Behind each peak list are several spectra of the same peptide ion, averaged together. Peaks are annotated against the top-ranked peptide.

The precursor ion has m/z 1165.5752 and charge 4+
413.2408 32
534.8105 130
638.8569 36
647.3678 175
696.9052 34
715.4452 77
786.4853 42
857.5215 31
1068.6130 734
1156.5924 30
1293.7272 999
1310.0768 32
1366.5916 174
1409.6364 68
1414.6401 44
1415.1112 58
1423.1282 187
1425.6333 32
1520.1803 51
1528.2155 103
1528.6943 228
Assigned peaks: 715.45: y7 | 786.49: y8 +A | 857.52: y9 +A | 1068.61: y11 +PN | 534.81: y11 2+ | 1293.73: y13 +PQ | 647.37: y13 2+ | 696.91: y14 2+ +V | 638.86: y13-NH3 2+ | 1415.11: b25-H2O 2+ | 1520.18: b27-H2O 2+
Best match: GVEWN(+0.98)YSVTDHDWAFSDAHGTLEN(+0.98)LPLPLVPQPNAATALAALR (low, 60%); else something unlisted (low, 40%)

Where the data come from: The sample comes from Escherichia coli. MS2 fragmentation method: HCD.